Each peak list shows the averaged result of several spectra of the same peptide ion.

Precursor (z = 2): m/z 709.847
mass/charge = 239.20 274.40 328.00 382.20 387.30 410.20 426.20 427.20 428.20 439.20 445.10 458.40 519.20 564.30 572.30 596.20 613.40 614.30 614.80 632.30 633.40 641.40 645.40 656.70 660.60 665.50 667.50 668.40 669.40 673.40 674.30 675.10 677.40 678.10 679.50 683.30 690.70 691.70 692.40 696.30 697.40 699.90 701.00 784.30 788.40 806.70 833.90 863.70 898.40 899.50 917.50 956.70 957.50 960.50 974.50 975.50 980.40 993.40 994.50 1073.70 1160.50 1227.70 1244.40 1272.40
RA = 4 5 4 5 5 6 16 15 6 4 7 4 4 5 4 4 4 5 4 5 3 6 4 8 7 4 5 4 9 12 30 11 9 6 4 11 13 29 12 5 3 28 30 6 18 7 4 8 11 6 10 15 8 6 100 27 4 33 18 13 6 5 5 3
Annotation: y3 at 387.30; b5 at 445.10; y4 at 458.40; y5 at 572.30; b7-H2O at 613.40; b7-NH3 at 614.30; y6 at 673.40; prec-H2O(2+) at 701.00; y7 at 788.40; y8 at 917.50; y9 at 974.50; y9 M+1 at 975.50; y10 at 1073.70; y11 at 1160.50; b13-NH3 at 1227.70
Proposed sequence: SGNSVGEDTNALVR
Reliability: confident
Molecular formula: C56H95N19O24 | Cleavages seen: 9 of 13 | Protein match: FAS1 domain-containing protein fsc1 (fsc1, O94439) | Position in protein: 366-379 | Order taken from the database: S1-N3, L12-R14

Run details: The sample comes from Schizosaccharomyces pombe. Fragmented using CID. Fragment masses are of low resolution, good to about 0.5 m/z.